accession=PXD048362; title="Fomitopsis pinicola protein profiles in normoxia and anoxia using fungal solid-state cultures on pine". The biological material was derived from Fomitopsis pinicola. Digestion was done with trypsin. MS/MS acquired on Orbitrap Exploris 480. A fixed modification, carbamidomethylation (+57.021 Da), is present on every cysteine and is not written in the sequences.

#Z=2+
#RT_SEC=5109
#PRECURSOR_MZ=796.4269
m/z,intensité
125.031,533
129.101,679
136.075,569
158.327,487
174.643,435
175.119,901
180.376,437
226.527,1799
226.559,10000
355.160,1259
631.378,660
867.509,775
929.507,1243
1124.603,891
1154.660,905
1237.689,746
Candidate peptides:
- (-17.03)-QATAIEQHVLETLR (prob. 90%)
Formula: C69H114N20O23
Intensity explained: 23%
Bond coverage: 5 of 13
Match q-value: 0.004
Protein match: Uncharacterized protein (FOMPIDRAFT_161733, S8FP49)
Position in protein: 84-97
Explained peaks: 175.119 y1 | 355.160 b4 | 631.378 y5 | 867.509 y7 | 1124.603 y9 | 1237.689 y10